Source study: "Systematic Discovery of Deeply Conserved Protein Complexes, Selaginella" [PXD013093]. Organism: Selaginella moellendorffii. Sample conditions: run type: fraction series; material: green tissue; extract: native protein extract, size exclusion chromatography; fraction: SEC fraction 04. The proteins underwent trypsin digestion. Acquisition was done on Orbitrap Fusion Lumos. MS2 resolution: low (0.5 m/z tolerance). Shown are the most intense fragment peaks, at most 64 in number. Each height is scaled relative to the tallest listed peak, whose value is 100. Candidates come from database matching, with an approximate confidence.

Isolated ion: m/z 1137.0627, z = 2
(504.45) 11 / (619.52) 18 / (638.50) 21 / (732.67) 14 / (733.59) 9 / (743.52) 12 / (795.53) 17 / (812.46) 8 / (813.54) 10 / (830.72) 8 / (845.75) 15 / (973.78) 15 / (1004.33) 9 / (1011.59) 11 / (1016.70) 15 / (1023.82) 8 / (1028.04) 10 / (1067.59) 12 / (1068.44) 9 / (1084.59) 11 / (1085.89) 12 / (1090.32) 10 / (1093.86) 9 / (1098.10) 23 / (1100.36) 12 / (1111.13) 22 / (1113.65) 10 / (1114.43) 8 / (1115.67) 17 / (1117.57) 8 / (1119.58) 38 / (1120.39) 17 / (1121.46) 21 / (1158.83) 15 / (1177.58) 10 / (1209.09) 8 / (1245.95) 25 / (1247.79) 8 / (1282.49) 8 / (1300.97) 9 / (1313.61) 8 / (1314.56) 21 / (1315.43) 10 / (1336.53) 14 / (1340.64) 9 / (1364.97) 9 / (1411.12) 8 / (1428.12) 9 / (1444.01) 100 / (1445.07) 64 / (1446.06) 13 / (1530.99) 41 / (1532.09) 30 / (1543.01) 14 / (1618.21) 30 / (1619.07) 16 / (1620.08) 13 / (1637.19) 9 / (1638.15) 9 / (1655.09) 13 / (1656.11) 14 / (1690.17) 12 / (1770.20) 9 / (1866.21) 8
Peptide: EILDNASSPTSGQQLLDIEDK, 99%
Modifications: none
Formula: C95H157N25O39
Theoretical neutral mass: 2272.1071 Da
Intensity explained: 52%
Neutral mass: 2272.111 Da
Ion assignments:
y4 504.45
y5 619.52
b6-H2O 638.50
y6 732.67
b7 743.52
b8-H2O 812.46
b8-NH3 813.54
b8 830.72
y7 845.75
y8 973.78
b11 1115.67
y10 1158.83
y11 1245.95
b13 1300.97
b14-H2O 1411.12
y13 1444.01
y13 M+1 1445.07
y14 1530.99
y14 M+1 1532.09
y15 1618.21
y15 M+1 1619.07
b16 1655.09
b16 M+1 1656.11
b17 1770.20
b18-NH3 1866.21